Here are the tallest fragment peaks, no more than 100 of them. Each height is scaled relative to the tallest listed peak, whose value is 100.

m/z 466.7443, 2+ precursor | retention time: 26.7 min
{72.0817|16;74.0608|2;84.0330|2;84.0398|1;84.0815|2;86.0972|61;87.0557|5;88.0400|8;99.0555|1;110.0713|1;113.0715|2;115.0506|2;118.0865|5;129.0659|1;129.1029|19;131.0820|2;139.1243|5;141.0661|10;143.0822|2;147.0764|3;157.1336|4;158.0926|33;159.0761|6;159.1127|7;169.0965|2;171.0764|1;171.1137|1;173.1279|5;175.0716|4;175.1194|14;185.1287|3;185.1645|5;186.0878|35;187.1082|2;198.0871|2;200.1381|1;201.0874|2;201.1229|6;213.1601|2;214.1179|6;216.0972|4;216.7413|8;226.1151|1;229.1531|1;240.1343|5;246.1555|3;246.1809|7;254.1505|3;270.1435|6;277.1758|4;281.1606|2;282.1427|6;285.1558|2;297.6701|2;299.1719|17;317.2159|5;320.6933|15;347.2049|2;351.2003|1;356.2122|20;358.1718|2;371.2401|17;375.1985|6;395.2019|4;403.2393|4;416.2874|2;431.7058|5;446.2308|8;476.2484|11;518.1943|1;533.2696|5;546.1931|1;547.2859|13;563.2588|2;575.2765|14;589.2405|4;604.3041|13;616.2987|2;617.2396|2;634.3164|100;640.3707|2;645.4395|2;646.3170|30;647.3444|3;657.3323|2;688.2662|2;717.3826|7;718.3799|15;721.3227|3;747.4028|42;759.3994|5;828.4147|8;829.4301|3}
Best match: NAISATAER (0.99)
Mods: none
Chemical formula: C37H65N13O15
Mass error: +1.9 ppm
Intensity explained: 52%
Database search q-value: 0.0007
Source protein: Ubiquitin carboxyl-terminal hydrolase 37 (USP37, Q86T82)
Location: 412-420
Peak identities:
* 74.06 = Imm-T
* 86.10 = Imm-L/I
* 87.06 = a1
* 131.08 = internal SA-CO
* 141.07 = internal SA-H2O
* 157.13 = internal AI-CO
* 158.09 = a2
* 159.08 = internal SA
* 173.13 = internal IS-CO
* 175.12 = y1
* 185.13 = internal AI
* 186.09 = b2
* 201.09 = internal AE
* 201.12 = internal IS
* 281.16 = b3-H2O
* 282.14 = b3-NH3
* 299.17 = b3
* 358.17 = y3-NH3
* 375.20 = y3
* 476.25 = y4
* 547.29 = y5
* 634.32 = y6
* 747.40 = y7

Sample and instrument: organism=Homo sapiens. Sample details: extract: MHC class I immunoprecipitated peptides. No protease step here; the peptides were measured undigested. Data were collected on orbitrap.